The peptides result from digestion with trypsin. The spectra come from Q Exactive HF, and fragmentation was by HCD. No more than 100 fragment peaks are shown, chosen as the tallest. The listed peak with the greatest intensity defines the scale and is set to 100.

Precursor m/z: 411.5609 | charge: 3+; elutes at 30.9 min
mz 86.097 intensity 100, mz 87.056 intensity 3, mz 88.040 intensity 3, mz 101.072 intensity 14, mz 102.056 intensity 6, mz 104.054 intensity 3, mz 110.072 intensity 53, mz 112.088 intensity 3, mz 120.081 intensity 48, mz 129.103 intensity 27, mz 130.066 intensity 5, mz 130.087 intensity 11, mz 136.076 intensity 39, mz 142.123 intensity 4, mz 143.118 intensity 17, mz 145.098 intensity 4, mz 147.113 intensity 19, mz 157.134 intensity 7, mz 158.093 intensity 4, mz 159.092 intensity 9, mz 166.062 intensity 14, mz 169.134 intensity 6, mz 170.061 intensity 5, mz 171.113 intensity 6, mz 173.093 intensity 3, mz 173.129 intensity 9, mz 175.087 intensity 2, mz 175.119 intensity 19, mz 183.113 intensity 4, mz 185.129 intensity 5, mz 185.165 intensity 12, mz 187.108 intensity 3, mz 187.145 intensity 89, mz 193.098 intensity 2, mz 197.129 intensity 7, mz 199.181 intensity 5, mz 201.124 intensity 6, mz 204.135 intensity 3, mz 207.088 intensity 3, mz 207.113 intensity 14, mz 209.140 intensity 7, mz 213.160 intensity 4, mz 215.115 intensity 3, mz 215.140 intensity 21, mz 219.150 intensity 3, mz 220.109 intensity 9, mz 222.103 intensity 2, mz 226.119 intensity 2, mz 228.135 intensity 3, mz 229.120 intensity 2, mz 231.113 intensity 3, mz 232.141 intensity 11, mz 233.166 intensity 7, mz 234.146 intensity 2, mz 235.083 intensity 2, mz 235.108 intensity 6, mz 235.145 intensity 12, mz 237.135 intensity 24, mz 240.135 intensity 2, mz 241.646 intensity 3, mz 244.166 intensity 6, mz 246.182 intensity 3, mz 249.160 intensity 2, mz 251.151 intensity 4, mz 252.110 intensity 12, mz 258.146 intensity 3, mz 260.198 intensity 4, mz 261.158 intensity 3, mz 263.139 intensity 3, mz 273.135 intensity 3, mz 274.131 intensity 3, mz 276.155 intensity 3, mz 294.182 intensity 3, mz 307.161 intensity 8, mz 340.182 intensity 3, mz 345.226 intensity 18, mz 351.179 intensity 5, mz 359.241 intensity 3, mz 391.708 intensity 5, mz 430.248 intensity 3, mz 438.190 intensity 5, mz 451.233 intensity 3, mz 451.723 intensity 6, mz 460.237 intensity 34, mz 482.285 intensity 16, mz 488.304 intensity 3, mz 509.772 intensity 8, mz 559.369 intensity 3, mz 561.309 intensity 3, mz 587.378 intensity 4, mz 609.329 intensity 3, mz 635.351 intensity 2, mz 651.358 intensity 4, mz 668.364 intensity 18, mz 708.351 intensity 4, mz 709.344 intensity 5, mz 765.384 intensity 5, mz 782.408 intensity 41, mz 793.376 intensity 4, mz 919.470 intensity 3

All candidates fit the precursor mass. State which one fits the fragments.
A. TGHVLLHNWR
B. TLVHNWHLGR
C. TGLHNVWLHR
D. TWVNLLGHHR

B fits best. Match counts for b and y ions: 1 for A, 12 for B, 1 for C and 1 for D.

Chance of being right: 99%
Peaks accounted for:
mz,ion
175.119,y1
232.141,y2
345.226,y3
482.285,y4
241.646,y4(2+)
668.364,y5
782.408,y6
391.708,y6(2+)
919.470,y7
460.237,y7(2+)
307.161,y7(3+)
509.772,y8(2+)
340.182,y8(3+)
215.140,b2
158.093,y1-NH3
215.115,y2-NH3
765.384,y6-NH3
451.723,y7-NH3(2+)
197.129,b2-H2O
187.145,a2
143.118,internal LG-CO
171.113,internal LG
185.165,internal LV-CO
209.140,internal VH-CO
213.160,internal LV
237.135,internal VH
251.151,internal HL
252.110,internal HN
351.179,internal VHN
438.190,internal HNW
86.097,imm. L/I
87.056,imm. N
110.072,imm. H
112.088,imm. R-NH3
159.092,imm. W